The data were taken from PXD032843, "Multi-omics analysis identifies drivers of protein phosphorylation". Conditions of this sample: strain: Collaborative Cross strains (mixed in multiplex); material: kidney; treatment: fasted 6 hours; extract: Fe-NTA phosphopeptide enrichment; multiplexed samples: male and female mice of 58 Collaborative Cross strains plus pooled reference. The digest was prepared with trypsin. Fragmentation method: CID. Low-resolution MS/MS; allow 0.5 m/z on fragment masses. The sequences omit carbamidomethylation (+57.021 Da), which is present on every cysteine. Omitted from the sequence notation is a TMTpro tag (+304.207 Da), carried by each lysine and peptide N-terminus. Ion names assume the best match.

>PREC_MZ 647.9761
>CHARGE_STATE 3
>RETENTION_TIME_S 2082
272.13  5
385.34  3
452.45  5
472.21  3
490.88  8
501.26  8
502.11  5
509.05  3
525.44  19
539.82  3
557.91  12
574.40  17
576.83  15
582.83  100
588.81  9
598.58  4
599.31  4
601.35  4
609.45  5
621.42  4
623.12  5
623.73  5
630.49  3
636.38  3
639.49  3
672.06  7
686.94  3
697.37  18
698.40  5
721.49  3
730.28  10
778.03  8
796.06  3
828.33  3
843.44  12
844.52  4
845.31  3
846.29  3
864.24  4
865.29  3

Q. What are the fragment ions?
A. y2 272.13, y3 385.34, y4 472.21, y6 697.37, y8++ 501.26, y9++ 557.91, b4 828.33, b6++ 539.82, y8-H3PO4++ 452.45, b3-H3PO4 601.35, b5-H3PO4 843.44, b6-H3PO4++ 490.88, b7-H3PO4++ 574.40, b9-H3PO4++ 686.94, b10-H3PO4++ or b4-H3PO4 730.28, y6 13C 698.40, b5-H3PO4 13C 844.52

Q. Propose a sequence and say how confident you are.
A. QS[Phospho]VELHS[Phospho]PQSLPR - firm

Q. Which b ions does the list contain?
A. b4 and b6.